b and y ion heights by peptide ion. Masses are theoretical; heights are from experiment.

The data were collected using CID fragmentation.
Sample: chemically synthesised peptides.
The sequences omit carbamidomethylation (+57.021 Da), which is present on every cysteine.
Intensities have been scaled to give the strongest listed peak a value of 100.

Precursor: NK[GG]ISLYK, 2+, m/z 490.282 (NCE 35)
BEGIN PEAKS
147.113 : 4% <y1>
310.176 : 17% <y2>
312.192 : 8% <y5++>
357.188 : 55% <b2>
423.260 : 9% <y3>
433.261 : 60% <y6++>
470.272 : 27% <b3>
510.292 : 48% <y4>
557.304 : 4% <b4>
623.376 : 100% <y5>
670.388 : 11% <b5>
833.452 : 14% <b6>
865.514 : 3% <y6>
END PEAKS

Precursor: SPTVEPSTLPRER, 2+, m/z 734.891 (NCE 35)
BEGIN PEAKS
286.140 : 5% <b3>
304.162 : 3% <y2>
385.208 : 6% <b4>
386.227 : 2% <y6++>
460.263 : 3% <y3>
478.270 : 100% <y8++>
514.251 : 26% <b5>
542.791 : 10% <y9++>
557.315 : 15% <y4>
583.314 : 1% <b11++>
592.325 : 12% <y10++>
611.304 : 2% <b6>
642.849 : 54% <y11++>
647.836 : 3% <b12++>
670.399 : 17% <y5>
691.375 : 21% <y12++>
698.336 : 9% <b7>
771.447 : 4% <y6>
799.383 : 15% <b8>
858.479 : 4% <y7>
912.467 : 5% <b9>
955.532 : 90% <y8>
1084.575 : 14% <y9>
1165.621 : 5% <b11>
1183.643 : 5% <y10>
1294.664 : 31% <b12>
END PEAKS

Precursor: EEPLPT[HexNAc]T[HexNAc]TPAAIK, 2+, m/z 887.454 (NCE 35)
BEGIN PEAKS
259.092 : 3% <b2>
331.234 : 4% <y3>
356.145 : 5% <b3>
469.229 : 36% <b4>
499.324 : 15% <y5>
600.372 : 13% <y6>
653.343 : 21% <y9++>
758.411 : 100% <y11++>
870.409 : 3% <b6>
904.499 : 3% <y7>
1208.626 : 1% <y8>
1305.678 : 64% <y9>
1418.762 : 1% <y10>
1443.674 : 2% <b10>
1515.815 : 1% <y11>
1627.795 : 1% <b12>
END PEAKS

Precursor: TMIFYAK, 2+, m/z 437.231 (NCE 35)
BEGIN PEAKS
233.095 : 31% <b2>
346.180 : 6% <b3>
381.213 : 1% <y3>
386.707 : 1% <y6++>
528.282 : 17% <y4>
641.366 : 100% <y5>
772.406 : 2% <y6>
END PEAKS